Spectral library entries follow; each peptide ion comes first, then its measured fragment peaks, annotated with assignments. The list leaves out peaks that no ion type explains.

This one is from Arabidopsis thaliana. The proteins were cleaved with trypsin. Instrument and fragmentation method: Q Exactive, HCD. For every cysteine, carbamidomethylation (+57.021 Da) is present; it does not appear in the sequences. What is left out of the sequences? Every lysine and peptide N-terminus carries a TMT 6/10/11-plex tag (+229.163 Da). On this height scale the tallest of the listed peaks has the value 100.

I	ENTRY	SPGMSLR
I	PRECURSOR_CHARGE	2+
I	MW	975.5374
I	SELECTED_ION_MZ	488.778
MZ=112.087 relInt=13 ann=imm R-17,
MZ=158.093 relInt=32 ann=y1-17,
MZ=175.120 relInt=94 ann=y1,
MZ=230.172 relInt=100 ann=whole tag,
MZ=271.178 relInt=10 ann=y2-17,
MZ=288.204 relInt=12 ann=y2,
MZ=289.209 relInt=20 ann=a1,
MZ=317.204 relInt=39 ann=b1,
MZ=358.212 relInt=5 ann=y3-17,
MZ=373.154 relInt=7 ann=int. PGMS,
MZ=471.279 relInt=29 ann=b3,
MZ=472.290 relInt=8 ann=b3 13C,
MZ=479.776 relInt=5 ann=precursor-18^2,
MZ=563.302 relInt=5 ann=y5,
MZ=574.325 relInt=16 ann=a4,
MZ=602.320 relInt=29 ann=b4,
MZ=643.329 relInt=14 ann=y6-17,
MZ=660.352 relInt=52 ann=y6,
MZ=671.347 relInt=11 ann=b5-18,
MZ=689.354 relInt=54 ann=b5
Posterior probability: 90%